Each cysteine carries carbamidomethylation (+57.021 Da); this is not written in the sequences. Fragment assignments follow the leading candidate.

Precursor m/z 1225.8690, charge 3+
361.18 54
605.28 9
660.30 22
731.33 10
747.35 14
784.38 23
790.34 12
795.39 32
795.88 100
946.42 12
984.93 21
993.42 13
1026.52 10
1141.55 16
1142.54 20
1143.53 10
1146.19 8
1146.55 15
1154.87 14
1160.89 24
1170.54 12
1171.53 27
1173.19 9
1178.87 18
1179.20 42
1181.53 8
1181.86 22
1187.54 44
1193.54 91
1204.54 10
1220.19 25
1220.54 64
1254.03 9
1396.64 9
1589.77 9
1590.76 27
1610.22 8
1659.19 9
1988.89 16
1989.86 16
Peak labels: y3 = 361.18; y6 = 660.30; y7 = 731.33; y9 = 946.42; y11 = 1171.53; y13 = 1396.64; y14 2+ = 747.35; y15 = 1590.76; y15 2+ = 795.88; y18 2+ = 984.93; b11 = 1220.54; b15 2+ = 790.34; precursor-NH3 3+ = 1220.19
Proposed peptide: KPVQSENGS(+79.97)VNGNTSKPNS(+79.97)PPPQPQSQAPSN(+0.98)GER (very weak, 35%)

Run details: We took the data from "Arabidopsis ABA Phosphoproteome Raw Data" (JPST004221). Taxon: Arabidopsis thaliana. Sample conditions: strain: Col-0; genotype: wild type; material: root; treatment: abscisic acid (ABA); dose: 50 µM; time: 0 min; extract: phosphopeptide enrichment (HAMMOC). Digestion: trypsin. Instrument used: Q Exactive. Fragmentation used: HCD.